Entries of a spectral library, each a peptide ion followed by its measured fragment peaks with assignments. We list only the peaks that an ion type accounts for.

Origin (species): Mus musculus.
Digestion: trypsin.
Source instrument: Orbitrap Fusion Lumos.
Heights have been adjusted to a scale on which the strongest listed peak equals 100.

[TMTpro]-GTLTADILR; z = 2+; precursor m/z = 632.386
158.093; 12.74 y1-NH3
175.120; 100.00 y1
271.178; 14.76 y2-NH3
288.205; 11.90 y2
305.216; 15.19 intact tag
401.289; 88.47 y3
463.286; 11.50 b2
576.370; 12.69 b3
863.482; 62.36 b6
Chance of being right: 99%

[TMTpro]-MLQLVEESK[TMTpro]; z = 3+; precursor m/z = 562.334
101.072; 14.65 imm(Q)
102.055; 9.08 imm(E)
104.053; 2.52 imm(M)
201.125; 2.68 int VE-CO
229.120; 3.86 int VE
231.100; 2.91 int EE-CO
241.084; 3.28 int EE-H2O
259.091; 2.57 int EE
269.678; 2.51 y2 2+
305.216; 10.95 intact tag
408.262; 6.03 a1
436.257; 36.82 b1
451.321; 21.58 y1
521.351; 2.44 a2
538.353; 31.42 y2
549.341; 46.07 b2
649.400; 15.77 a3
667.398; 13.38 y3
677.401; 100.00 b3
762.490; 6.32 a4
778.433; 4.75 y4-H2O
790.484; 34.03 b4
796.440; 18.52 y4
889.548; 2.77 b5
895.514; 2.65 y5
Chance of being right: 99%

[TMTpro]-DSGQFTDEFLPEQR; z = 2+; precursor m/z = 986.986
120.082; 18.76 imm(F)
158.094; 9.17 y1-NH3
175.120; 54.37 y1
227.104; 10.80 int PE
286.153; 26.73 y2-NH3
303.178; 72.68 y2
305.216; 17.16 intact tag
355.161; 14.82 int PEQ
420.246; 47.89 b1
512.252; 57.16 y4-NH3
529.274; 74.30 y4
564.296; 12.54 b3
625.341; 9.71 y5-NH3
642.364; 19.42 y5
664.359; 18.95 a4
692.356; 41.90 b4
789.436; 40.02 y6
900.455; 11.56 y7-H2O
918.468; 100.00 y7
1033.482; 14.60 y8
1055.505; 26.00 b7
1134.552; 16.96 y9
1184.529; 33.87 b8
1281.623; 10.06 y10
1303.623; 14.68 a9
1331.612; 12.61 b9
1466.697; 9.68 y12
1553.725; 55.92 y13
Chance of being right: 99%

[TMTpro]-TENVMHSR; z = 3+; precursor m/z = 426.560
102.055; 30.22 imm(E)
104.053; 29.13 imm(M)
110.072; 65.04 imm(H)
158.094; 8.92 y1-NH3
175.120; 48.54 y1
200.109; 28.81 y3 2+
225.099; 13.42 int HS
262.153; 38.53 y2
265.630; 7.54 y4 2+
269.108; 33.35 int MH
305.217; 20.69 intact tag
378.269; 9.13 a1
381.202; 8.48 y3-H2O
382.186; 19.36 y3-NH3
399.212; 84.81 y3
406.265; 51.27 b1
507.316; 14.22 a2
513.228; 9.17 y4-NH3
530.253; 78.47 y4
535.307; 82.96 b2
621.354; 21.73 a3
629.322; 19.98 y5
649.348; 100.00 b3
720.424; 8.37 a4
743.367; 8.53 y6
748.425; 8.49 b4
855.388; 7.65 y7-NH3
872.406; 7.20 y7
Chance of being right: 99%